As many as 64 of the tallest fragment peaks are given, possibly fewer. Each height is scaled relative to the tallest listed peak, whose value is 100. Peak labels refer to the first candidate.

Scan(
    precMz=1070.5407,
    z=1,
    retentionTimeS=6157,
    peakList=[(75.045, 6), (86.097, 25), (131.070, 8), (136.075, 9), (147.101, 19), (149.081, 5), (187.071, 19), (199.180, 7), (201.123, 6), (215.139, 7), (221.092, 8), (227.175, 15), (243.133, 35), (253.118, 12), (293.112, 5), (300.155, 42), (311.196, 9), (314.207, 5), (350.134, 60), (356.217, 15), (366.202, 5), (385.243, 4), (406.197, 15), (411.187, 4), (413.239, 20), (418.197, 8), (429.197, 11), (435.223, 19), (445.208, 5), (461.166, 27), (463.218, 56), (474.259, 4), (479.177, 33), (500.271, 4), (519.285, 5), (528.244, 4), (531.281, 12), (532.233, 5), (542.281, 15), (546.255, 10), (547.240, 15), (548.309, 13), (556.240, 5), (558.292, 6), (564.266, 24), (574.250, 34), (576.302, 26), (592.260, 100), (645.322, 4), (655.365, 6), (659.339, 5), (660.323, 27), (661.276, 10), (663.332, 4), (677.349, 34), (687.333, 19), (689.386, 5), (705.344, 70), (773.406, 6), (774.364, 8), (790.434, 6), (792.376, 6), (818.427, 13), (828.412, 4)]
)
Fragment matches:
ion	m/z
immonium L/I	86.097
immonium Y	136.075
a2	215.139
b2	243.133
y2	253.118
GEI internal	300.155
ILS internal	314.207
EYG internal	350.134
EIL internal	356.217
y3	366.202
b3	406.197
GEIL internal	413.239
a4	435.223
b4-H2O	445.208
b4	463.218
EYGE internal	479.177
a5	564.266
b5-H2O	574.250
b5	592.260
a6	677.349
b6-H2O	687.333
b6	705.344
a7	790.434
b7	818.427
y7	828.412
Best hit: IEYGEILSF - 99%
Chemical formula: C51H75N9O16
Monoisotopic mass: 1069.5332 Da
Matched intensity: 64%
Bonds covered: 6 of 8
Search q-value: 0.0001
Protein match: Schlafen family member 13 (SLFN13, Q68D06)
Organism: Homo sapiens
Order not fixed by the main ion series: I1-E2, S8-F9

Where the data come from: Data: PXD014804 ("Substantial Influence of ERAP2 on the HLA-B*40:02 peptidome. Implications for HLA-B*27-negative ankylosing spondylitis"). The sample originates from Homo sapiens. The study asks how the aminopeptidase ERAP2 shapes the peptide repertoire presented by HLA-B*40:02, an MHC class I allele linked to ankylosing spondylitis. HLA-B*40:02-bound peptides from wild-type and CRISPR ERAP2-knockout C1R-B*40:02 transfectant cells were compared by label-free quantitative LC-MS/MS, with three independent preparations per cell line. Recorded for this sample: strain: HMy2.C1R transfected with HLA-B*40:02; material: B lymphoblastoid cells; extract: HLA class I-bound peptides (W6/32 immunoaffinity, acid elution). The peptides were not produced by a protease digestion step. Spectra were acquired by HCD fragmentation; the instrument was Q Exactive.